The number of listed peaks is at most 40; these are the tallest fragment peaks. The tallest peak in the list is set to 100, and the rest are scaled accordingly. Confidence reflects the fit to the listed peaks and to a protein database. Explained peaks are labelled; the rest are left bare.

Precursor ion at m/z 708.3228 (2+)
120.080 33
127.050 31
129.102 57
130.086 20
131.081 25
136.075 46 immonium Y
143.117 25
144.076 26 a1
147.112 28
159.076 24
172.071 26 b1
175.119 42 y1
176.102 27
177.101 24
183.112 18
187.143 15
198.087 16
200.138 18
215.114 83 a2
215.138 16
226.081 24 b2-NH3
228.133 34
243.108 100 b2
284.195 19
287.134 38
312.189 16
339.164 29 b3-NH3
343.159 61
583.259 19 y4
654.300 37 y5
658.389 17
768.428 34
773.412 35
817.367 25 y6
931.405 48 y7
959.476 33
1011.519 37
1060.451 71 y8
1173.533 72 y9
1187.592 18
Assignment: (cam)-NALENYAYNMR [75%] or something else [25%]
Neutral mass: 1414.631 Da

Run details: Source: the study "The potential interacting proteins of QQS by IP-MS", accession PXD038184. Source organism: Arabidopsis thaliana. Sample conditions: material: anthers; time: flower stage 12-15; extract: immunoprecipitate. The protease used was trypsin. Instrument used: LTQ. Fragmentation used: HCD.